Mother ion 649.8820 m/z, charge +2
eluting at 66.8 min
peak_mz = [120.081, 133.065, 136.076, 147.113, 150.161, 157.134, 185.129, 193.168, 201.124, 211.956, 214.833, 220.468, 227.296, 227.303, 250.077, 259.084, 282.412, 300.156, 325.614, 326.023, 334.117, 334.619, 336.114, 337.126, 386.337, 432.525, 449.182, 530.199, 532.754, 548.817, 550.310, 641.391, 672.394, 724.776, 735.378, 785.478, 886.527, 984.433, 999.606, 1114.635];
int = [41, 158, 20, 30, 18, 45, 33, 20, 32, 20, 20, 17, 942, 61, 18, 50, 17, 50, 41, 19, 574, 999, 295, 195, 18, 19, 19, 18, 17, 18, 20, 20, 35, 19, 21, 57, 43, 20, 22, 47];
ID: LADLTLLDSPIK
How sure: fairly confident, 90%
Modifications: none
Molecular formula: C59H103N13O19
Precursor mass error: +0.1 ppm
Explained intensity: 9%
Backbone bonds with an ion: 6 of 11
Organism: Homo sapiens
Stretches of unproven order: L1-A2, L7-I11
Peak assignments: y7 785.478; b3 300.156; y10 1114.635; a2 157.134; y8 886.527; y6 672.394; b2 185.129; y1 147.113; y9 999.606; y10-H2O(2+) 548.817

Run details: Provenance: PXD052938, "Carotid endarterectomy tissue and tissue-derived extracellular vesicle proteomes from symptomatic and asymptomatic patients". The sample was sourced from Homo sapiens. Cleaved with trypsin. Spectra were recorded on Orbitrap Exploris 480 using HCD fragmentation.